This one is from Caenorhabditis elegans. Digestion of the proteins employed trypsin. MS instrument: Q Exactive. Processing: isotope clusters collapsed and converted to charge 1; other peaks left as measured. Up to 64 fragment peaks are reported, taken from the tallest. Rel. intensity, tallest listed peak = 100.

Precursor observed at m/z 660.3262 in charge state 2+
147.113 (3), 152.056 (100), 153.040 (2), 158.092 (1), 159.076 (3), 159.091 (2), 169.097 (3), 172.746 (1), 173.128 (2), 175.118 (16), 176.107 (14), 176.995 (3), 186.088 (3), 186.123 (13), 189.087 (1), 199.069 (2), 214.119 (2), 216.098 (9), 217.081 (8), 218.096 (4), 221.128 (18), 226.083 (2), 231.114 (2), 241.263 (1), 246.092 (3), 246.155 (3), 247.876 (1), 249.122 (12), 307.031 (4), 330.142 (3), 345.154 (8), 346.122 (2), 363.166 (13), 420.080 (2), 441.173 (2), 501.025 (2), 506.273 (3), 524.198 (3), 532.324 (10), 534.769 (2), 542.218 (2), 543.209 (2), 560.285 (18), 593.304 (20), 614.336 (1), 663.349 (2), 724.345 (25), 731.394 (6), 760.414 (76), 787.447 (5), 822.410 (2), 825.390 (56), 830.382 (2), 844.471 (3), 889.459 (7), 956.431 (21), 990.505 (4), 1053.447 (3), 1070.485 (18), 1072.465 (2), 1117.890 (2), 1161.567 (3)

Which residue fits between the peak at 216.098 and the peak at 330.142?
gap=114.044; residue=asparagine (N); residue mass=114.043

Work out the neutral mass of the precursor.
In daltons, 1318.638, from (m/z − 1.00728) × 2.

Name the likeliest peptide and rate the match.
TGGNTEPMPFIR (confidence 0.99)

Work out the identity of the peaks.
158.092 is y(1)-17, 159.076 is b(2), 175.118 is y(1), 216.098 is b(3), 330.142 is b(4), 532.324 is y(4), 542.218 is b(6)-18, 543.209 is b(6)-17, 760.414 is y(6), 889.459 is y(7), 990.505 is y(8), 1161.567 is y(10)

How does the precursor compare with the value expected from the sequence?
The m/z should be 660.3243 in theory, so the error is +2.9 ppm.

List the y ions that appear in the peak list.
y1, y4, y6, y7, y8 and y10.

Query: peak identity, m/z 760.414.
The signal at m/z 760.414 is annotated y(6): the last 6 residues (PMPFIR), charge 1+.